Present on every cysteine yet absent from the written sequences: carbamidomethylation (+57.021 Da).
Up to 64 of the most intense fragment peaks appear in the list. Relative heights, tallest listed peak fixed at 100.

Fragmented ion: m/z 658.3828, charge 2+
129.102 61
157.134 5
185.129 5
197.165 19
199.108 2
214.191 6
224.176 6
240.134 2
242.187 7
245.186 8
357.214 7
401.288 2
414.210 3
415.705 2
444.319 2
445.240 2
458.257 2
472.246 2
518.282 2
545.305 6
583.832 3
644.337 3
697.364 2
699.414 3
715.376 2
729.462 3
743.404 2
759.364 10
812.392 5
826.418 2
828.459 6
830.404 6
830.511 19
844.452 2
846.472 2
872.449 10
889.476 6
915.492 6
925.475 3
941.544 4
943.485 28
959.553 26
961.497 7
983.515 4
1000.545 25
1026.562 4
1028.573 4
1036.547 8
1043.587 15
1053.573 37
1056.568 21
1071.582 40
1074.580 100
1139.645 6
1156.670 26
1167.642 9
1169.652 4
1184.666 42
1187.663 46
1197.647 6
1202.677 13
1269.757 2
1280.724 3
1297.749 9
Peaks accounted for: 245.186 [y2], 444.319 [y4], 729.462 [y6], 830.511 [y7], 959.553 [y8], 1074.580 [y9], 1187.663 [y10], 242.187 [b2], 357.214 [b3], 743.404 [b6], 872.449 [b7], 1000.545 [b8], 1071.582 [b9], 1184.666 [b10], 941.544 [y8-H2O], 1056.568 [y9-H2O], 1169.652 [y10-H2O], 224.176 [b2-H2O], 983.515 [b8-NH3], 1053.573 [b9-H2O], 1167.642 [b10-NH3], 583.832 [b10-H2O++], 214.191 [a2], 844.452 [a7], 1043.587 [a9], 1156.670 [a10], 157.134 [internal AL-CO], 185.129 [internal AL]
Call: KIDETREKALL, probability 99%
Chemical formula: C57H102N16O19; Monoisotopic mass: 1314.7507 Da; Precursor mass error: +0.3 ppm; Matched intensity: 66%; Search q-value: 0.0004; Source protein: Propionyl-CoA carboxylase beta chain, mitochondrial (pccb-1, Q20676); Location: 36-46; Organism: Caenorhabditis elegans; Specificity: one end was not made by the enzyme; Order taken from the database: none

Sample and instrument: The origin of the sample is Caenorhabditis elegans. Sample details: strain: syp-4::ha(ie29); gfp::cosa-1(meIs8); genotype: HA-tagged SYP-4, GFP-tagged COSA-1; material: meiotic nuclei from germline; time: young adult (48 hours after L1); medium: peptone-enriched nematode growth medium with E. coli OP50; treatment: bait: anti-HA antibody (SYP-4::HA); extract: anti-HA immunoprecipitation, in-gel digestion. The digest was prepared with chymotrypsin.